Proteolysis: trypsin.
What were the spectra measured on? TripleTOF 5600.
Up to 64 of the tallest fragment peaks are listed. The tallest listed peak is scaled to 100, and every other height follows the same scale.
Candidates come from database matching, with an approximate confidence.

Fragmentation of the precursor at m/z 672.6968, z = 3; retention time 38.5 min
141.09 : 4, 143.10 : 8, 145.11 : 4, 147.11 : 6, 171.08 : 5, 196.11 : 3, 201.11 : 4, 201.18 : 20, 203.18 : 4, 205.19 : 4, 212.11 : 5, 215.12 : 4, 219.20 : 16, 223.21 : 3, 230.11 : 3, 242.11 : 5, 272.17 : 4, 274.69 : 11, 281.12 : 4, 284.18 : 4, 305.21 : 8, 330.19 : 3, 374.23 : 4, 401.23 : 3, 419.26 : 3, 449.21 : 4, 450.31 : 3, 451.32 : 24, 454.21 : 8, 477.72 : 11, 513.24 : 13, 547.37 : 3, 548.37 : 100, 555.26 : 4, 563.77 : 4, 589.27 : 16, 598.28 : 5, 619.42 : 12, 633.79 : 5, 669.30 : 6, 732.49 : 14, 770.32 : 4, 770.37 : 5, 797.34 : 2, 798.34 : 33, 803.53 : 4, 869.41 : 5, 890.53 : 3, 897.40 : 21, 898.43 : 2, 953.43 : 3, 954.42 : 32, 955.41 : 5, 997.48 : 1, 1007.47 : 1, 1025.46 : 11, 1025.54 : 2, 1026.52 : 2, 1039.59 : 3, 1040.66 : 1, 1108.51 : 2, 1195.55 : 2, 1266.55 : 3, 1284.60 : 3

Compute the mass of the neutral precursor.
That works out to 2015.069 Da: (m/z − 1.00728) × 3.

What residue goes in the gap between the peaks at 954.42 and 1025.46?
The difference is 71.04, which corresponds to alanine (A), residue mass 71.04.

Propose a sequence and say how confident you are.
[iTRAQ8plex]-C[Methylthio]TGGEVGATSALAPK[iTRAQ8plex]
Estimated confidence: 0.99
Also possible: n/a

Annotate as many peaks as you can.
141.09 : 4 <?>, 143.10 : 8 <?>, 145.11 : 4 <?>, 147.11 : 6 <?>, 171.08 : 5 <?>, 196.11 : 3 <?>, 201.11 : 4 <?>, 201.18 : 20 <?>, 203.18 : 4 <?>, 205.19 : 4 <?>, 212.11 : 5 <?>, 215.12 : 4 <?>, 219.20 : 16 <?>, 223.21 : 3 <?>, 230.11 : 3 <internal GAT>, 242.11 : 5 <?>, 272.17 : 4 <?>, 274.69 : 11 <y2++>, 281.12 : 4 <?>, 284.18 : 4 <?>, 305.21 : 8 <?>, 330.19 : 3 <?>, 374.23 : 4 <?>, 401.23 : 3 <?>, 419.26 : 3 <?>, 449.21 : 4 <?>, 450.31 : 3 <?>, 451.32 : 24 <y1>, 454.21 : 8 <b1>, 477.72 : 11 <?>, 513.24 : 13 <?>, 547.37 : 3 <?>, 548.37 : 100 <y2>, 555.26 : 4 <b2>, 563.77 : 4 <?>, 589.27 : 16 <?>, 598.28 : 5 <?>, 619.42 : 12 <y3>, 633.79 : 5 <?>, 669.30 : 6 <b4>, 732.49 : 14 <y4>, 770.32 : 4 <?>, 770.37 : 5 <?>, 797.34 : 2 <?>, 798.34 : 33 <b5>, 803.53 : 4 <y5>, 869.41 : 5 <a6>, 890.53 : 3 <?>, 897.40 : 21 <b6>, 898.43 : 2 <?>, 953.43 : 3 <?>, 954.42 : 32 <b7>, 955.41 : 5 <?>, 997.48 : 1 <?>, 1007.47 : 1 <b8-H2O>, 1025.46 : 11 <b8>, 1025.54 : 2 <?>, 1026.52 : 2 <?>, 1039.59 : 3 <?>, 1040.66 : 1 <?>, 1108.51 : 2 <b9-H2O>, 1195.55 : 2 <b10-H2O>, 1266.55 : 3 <?>, 1284.60 : 3 <b11>

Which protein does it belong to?
Large ribosomal subunit protein uL11 (RPL12, P30050), residues 17 to 31.

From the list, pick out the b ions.
b1, b2, b4, b5, b6, b7, b8 and b11.

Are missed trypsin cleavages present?
It has none.

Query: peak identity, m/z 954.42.
m/z 954.42 is b7: the first 7 residues (CTGGEVG), charge 1+.